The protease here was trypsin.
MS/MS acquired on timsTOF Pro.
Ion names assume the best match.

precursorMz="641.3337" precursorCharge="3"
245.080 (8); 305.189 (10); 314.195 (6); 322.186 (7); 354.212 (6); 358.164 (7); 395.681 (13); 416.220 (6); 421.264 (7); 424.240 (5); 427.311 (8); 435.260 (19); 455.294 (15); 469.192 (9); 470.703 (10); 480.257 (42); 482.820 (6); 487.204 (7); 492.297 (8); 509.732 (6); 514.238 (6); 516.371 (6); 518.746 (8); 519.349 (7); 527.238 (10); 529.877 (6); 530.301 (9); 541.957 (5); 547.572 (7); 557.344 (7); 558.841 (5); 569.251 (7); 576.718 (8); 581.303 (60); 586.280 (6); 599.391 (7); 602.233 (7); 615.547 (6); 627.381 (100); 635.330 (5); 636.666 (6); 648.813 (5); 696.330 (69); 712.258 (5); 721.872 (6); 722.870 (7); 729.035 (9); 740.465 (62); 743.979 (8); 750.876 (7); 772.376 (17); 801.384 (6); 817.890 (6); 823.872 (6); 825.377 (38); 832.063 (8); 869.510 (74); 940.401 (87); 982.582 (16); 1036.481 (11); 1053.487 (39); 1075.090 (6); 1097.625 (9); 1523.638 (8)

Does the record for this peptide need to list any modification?
No reportable modification.

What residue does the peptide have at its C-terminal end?
Residue: arginine (R).

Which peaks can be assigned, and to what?
305.189 (b7-18(2+)) | 314.195 (b7(2+)) | 322.186 (y2) | 435.260 (b9(2+)) | 455.294 (b5) | 470.703 (y8(2+)) | 480.257 (y4) | 487.204 (int. ELDE) | 527.238 (y9(2+)) | 581.303 (y5) | 599.391 (a7) | 627.381 (b7) | 635.330 (precursor-18(3+)) | 696.330 (y6) | 721.872 (b14(2+)) | 740.465 (b8) | 825.377 (y7) | 869.510 (b9) | 940.401 (y8) | 982.582 (b10) | 1053.487 (y9) | 1097.625 (b11)

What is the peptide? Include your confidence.
KVAGVTAIELDEDTGTFR
ID confidence: near certain

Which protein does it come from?
RNA-binding protein FXR1 (FXR1, A0A8D1A521), residues 246 to 263 (not unique: other genes encoding it, 4).

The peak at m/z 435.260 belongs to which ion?
At m/z 435.260 the ion is b9(2+), which denotes the first 9 residues (KVAGVTAIE), charge 2+.